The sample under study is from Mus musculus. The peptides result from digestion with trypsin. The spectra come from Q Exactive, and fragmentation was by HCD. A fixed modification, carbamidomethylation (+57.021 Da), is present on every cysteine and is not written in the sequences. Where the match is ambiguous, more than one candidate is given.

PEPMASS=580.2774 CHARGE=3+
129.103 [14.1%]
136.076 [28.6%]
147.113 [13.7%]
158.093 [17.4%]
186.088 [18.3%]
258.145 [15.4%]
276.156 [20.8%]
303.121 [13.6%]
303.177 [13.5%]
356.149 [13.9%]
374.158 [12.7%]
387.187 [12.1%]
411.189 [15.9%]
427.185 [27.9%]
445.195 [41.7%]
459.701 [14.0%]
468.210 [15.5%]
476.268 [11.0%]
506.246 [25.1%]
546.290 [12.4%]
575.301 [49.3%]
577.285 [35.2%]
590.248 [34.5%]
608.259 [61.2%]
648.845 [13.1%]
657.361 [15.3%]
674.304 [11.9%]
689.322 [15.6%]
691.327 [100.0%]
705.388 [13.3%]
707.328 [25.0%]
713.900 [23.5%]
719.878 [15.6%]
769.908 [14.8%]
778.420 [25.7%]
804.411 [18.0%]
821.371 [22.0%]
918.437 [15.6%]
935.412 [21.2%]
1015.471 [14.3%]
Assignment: (+27.99)-HHAAYVNNLNATEEK (confidence 90%)
PTMs: formylation on the N-terminus
Calculated monoisotopic mass: 1737.8071 Da
Explained intensity: 75%
Bond coverage: 12 of 14
Neutral mass: 1737.810 Da
Residues the ladder does not order: H1-H2, T12-E13
Peak annotations:
129.103: y1-H2O
136.076: Imm-Y
147.113: y1
158.093: internal NA-CO
186.088: internal NA
258.145: y2-H2O
276.156: y2
303.121: b2
356.149: b3-H2O
374.158: b3
387.187: y3-H2O
411.189: b7++
427.185: b4-H2O
445.195: b4
459.701: b8-NH3++
468.210: b8++
506.246: y4
577.285: y5
590.248: b5-H2O
608.259: b5
674.304: y6-NH3
689.322: b6-H2O
691.327: y6
707.328: b6
804.411: y7
821.371: b7
935.412: b8
1015.471: y9-NH3